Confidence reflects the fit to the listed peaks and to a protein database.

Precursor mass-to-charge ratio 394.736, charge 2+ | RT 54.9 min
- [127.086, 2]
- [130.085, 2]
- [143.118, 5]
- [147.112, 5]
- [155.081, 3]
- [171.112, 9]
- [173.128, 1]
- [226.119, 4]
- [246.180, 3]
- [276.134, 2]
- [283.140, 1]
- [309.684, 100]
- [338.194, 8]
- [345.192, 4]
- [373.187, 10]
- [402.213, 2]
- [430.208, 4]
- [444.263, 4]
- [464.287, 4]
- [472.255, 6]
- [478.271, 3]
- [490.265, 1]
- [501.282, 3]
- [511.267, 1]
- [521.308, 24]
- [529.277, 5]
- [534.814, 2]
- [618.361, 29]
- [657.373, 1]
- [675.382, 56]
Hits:
* LGPGAFVK (0.99)
Share of listed intensity explained: 90%; Backbone bonds with an ion: 6 of 7; Observed mass: 787.457 Da; Order not fixed by the main ion series: A5-F6
Assignments:
| m/z | ion |
|---|---|
| 127.086 | internal GP-28 |
| 130.085 | y1-17 |
| 143.118 | a2 |
| 147.112 | y1 |
| 155.081 | internal GP |
| 171.112 | b2 |
| 226.119 | internal PGA |
| 246.180 | y2 |
| 276.134 | internal GAF |
| 283.140 | internal GPGA |
| 309.684 | y6(2+) |
| 338.194 | y7(2+) |
| 373.187 | internal PGAF |
| 464.287 | y4 |
| 472.255 | internal PGAFV |
| 521.308 | y5 |
| 618.361 | y6 |
| 675.382 | y7 |

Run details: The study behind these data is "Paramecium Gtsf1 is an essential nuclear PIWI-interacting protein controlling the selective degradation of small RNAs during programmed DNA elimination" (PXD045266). The sample comes from Paramecium triaurelia. Conditions of this sample: strain: 51; material: whole cells; time: about 1.5 h before onset of autogamy; extract: anti-FLAG immunoprecipitation. Digestion was done with trypsin. The spectra were recorded on LTQ Orbitrap Elite.